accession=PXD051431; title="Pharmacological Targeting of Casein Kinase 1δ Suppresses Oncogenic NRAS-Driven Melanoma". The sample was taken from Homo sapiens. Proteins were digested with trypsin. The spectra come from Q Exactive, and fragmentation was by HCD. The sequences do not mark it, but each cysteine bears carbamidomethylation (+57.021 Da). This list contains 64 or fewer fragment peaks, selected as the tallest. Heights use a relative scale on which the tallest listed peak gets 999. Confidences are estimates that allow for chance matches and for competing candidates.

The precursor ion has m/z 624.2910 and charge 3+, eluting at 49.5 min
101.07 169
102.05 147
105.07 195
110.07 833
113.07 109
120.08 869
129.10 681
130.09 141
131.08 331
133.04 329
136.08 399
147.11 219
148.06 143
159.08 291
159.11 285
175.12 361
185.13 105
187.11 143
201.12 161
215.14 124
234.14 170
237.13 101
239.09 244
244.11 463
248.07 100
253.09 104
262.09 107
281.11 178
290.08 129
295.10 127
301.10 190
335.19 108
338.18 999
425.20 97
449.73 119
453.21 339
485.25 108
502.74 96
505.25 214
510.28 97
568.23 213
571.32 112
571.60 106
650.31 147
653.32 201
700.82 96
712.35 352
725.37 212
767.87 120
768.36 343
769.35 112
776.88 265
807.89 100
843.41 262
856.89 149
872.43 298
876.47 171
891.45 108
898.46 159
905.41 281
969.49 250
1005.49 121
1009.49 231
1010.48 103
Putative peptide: ASCESDVLHFTSTTTSK [0.99]
Mods: only the fixed ones
Elemental formula: C77H123N21O31S
Calculated monoisotopic mass: 1869.8415 Da
Explained intensity: 45%
Protein: Insulin-like growth factor 1 receptor (IGF1R, P08069)
Taxon: Homo sapiens
Residues the ladder does not order: A1-S2, S5-L8, T11-T14
Annotated peaks:
120.08	imm. F
110.07	imm. H
129.10	y1-H2O
712.35	y13^2
768.36	y14-NH3^2
131.08	a2
133.04	imm. C(cam)
872.43	y8
159.08	b2
776.88	y14^2
1009.49	y9
147.11	y1
505.25	y9^2
725.37	y7
301.10	b3-H2O
234.14	y2
856.89	y15^2
102.05	imm. E
130.09	y1-NH3
767.87	y14-H2O^2
335.19	y3
571.60	y15^3